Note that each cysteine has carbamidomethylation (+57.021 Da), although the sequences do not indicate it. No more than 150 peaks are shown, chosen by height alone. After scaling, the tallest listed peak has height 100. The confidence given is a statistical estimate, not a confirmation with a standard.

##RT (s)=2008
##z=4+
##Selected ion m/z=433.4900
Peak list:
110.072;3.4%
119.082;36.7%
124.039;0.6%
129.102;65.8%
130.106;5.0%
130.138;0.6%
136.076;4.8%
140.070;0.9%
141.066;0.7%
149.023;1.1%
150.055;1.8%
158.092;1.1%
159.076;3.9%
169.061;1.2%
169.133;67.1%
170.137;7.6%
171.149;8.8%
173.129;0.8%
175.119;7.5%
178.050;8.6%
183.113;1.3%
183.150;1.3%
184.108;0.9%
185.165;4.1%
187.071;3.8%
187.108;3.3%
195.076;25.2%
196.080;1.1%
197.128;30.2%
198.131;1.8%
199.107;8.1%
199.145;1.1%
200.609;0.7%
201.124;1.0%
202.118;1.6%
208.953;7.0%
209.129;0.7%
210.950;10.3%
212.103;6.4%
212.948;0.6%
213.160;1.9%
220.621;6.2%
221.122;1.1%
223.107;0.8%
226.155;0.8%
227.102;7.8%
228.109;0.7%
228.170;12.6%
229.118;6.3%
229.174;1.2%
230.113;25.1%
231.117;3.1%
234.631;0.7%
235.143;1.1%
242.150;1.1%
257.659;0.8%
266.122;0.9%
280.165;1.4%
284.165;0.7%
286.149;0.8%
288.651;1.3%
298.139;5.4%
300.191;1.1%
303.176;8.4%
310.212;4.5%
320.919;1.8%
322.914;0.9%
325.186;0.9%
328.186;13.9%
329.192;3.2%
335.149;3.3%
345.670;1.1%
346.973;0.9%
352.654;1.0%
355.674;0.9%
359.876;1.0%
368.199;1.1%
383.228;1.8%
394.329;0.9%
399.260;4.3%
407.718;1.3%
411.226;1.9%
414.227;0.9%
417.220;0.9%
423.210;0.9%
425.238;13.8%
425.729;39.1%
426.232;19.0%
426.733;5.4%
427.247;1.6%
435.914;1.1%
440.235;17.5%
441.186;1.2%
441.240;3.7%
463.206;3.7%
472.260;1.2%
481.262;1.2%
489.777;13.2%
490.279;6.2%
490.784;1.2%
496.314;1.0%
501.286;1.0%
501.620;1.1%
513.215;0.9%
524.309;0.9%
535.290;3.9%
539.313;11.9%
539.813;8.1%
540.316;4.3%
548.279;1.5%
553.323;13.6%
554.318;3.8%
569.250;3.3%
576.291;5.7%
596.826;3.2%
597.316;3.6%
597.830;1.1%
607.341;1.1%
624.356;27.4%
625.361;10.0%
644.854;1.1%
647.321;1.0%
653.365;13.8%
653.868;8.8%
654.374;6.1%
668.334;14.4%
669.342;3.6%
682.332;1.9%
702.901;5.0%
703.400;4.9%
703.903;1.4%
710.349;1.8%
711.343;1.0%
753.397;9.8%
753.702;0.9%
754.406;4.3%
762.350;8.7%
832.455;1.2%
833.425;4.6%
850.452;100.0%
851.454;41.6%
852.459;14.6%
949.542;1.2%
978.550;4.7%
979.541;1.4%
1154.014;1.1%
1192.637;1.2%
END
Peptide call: TQPVLDVKPEAIHQR
ID confidence: 90%
Monoisotopic mass: 1729.9475 Da
Precursor mass error: -9.6 ppm
Bond coverage: 12 of 14
Species: Homo sapiens
Neutral mass: 1729.931 Da
Peak labels: 110.07: Imm-H | 158.09: y_1-NH3 | 169.13: PV-CO internal | 170.14: PV-CO internal M+1 | 175.12: y_1 | 185.17: VL-CO internal | 197.13: PV internal | 198.13: PV internal M+1 | 199.11: PE-CO internal | 201.12: LD-CO internal | 202.12: a_2 | 212.10: b_2-H2O | 213.16: VL internal | 220.62: y_3^2+ | 221.12: y_3^2+ M+1 | 226.16: KP internal | 227.10: PE internal | 228.17: VK internal | 229.12: LD internal | 229.17: VK internal M+1 | 230.11: b_2 | 231.12: b_2 M+1 | 266.12: HQ internal | 286.15: y_2-NH3 | 298.14: PEA internal | 303.18: y_2 | 310.21: PVL internal | 325.19: QPV internal | 328.19: VLD internal | 329.19: VLD internal M+1 | 359.88: y_9^3+ | 368.20: y_6-H2O^2+ | 411.23: PEAI internal | 417.22: y_7-NH3^2+ | 423.21: y_3-NH3 | 425.24: PVLD internal | 425.73: y_7^2+ | 426.23: KPEA internal | 435.91: y_11^3+ | 440.24: y_3 | 441.24: y_3 M+1 | 489.78: b_9^2+ | 490.28: b_9^2+ M+1 | 490.78: b_9^2+ M+2 | 501.29: y_13^3+ | 501.62: y_13^3+ M+1 | 524.31: PVLDV internal | 539.31: b_5 | 540.32: b_5 M+1 | 548.28: PEAIH internal | 553.32: y_4 | 596.83: y_10^2+ | 624.36: y_5 | 625.36: y_5 M+1 | 644.85: y_11-NH3^2+ | 653.37: y_11^2+ | 653.87: y_11^2+ M+1 | 654.37: y_11^2+ M+2 | 702.90: y_12^2+ | 703.40: y_12^2+ M+1 | 703.90: y_12^2+ M+2 | 753.40: y_6 | 754.41: y_6 M+1 | 833.43: y_7-NH3 | 850.45: y_7 | 851.45: y_7 M+1 | 852.46: y_7 M+2 | 978.55: b_9 | 1192.64: y_10

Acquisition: Source species: Homo sapiens. Fragmentation used: HCD.